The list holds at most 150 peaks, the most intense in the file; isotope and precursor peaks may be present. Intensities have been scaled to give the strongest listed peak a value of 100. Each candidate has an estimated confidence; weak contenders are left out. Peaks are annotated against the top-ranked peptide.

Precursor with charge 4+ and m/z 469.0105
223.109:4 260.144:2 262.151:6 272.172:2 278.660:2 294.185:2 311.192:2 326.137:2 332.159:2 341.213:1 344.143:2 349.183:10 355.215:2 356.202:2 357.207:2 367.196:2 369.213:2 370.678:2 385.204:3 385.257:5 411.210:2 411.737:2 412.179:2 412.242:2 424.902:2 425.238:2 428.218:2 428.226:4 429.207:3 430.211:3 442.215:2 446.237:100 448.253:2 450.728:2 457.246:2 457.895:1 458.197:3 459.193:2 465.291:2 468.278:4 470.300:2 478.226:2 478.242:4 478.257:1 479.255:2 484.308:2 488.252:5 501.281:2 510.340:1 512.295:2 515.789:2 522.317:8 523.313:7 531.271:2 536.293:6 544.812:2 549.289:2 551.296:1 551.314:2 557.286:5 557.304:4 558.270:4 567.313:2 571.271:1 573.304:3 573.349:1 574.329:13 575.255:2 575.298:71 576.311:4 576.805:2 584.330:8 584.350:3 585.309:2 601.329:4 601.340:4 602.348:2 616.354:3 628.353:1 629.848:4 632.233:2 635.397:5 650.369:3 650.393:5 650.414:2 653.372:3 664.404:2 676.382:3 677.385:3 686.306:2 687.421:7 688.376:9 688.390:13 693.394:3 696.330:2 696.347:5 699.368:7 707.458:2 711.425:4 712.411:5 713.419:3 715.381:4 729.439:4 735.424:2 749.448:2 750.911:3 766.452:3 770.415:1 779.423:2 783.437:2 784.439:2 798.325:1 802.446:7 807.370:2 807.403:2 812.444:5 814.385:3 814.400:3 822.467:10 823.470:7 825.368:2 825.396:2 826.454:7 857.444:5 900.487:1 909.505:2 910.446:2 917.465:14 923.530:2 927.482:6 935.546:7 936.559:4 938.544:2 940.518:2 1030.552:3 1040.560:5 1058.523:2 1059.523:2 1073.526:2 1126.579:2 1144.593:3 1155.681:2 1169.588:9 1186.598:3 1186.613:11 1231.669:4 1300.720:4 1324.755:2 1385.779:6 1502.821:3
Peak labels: 262.15 (y2), 349.18 (y3), 446.24 (y4), 574.33 (y5), 687.42 (y6), 802.45 (y7), 917.47 (y8), 1030.55 (y9), 515.79 (y9++), 1144.59 (y10), 1385.78 (y12), 693.39 (y12++), 750.91 (y13++), 260.14 (b2), 488.25 (b4), 616.35 (b5), 729.44 (b6), 536.29 (b9++), 1186.61 (b10), 332.16 (y3-NH3), 428.23 (y4-H2O), 429.21 (y4-NH3), 557.30 (y5-NH3), 278.66 (y5-H2O++), 450.73 (y8-NH3++), 1126.58 (y10-H2O), 355.22 (b3-H2O), 356.20 (b3-NH3), 711.43 (b6-H2O), 712.41 (b6-NH3), 826.45 (b7-NH3), 938.54 (b8-H2O), 1169.59 (b10-NH3), 585.31 (b10-NH3++), 344.14 (internal IDD), 470.30 (internal IDKL), 713.42 (b6-NH3 isotope)
Best candidate: KMIDKLNIDDIKPSSR, 99%
Molecular formula: C80H141N23O26S; Monoisotopic mass: 1872.0139 Da; Mass error: -0.5 ppm; Backbone bonds with an ion: 13 of 15; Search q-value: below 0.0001; From protein: Probable ATP-binding protein YbiT (D1631_01175, A0A3M7LGC0); Location: 287-302; Taxon: Chryseobacterium nematophagum; Stretches of unproven order: K1-M2, S15-R16

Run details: The analysed material came from Chryseobacterium nematophagum. Conditions of this sample: material: culture supernatant (secreted proteins); time: overnight culture; extract: TCA precipitation. Protease used: trypsin. Acquired on timsTOF HT.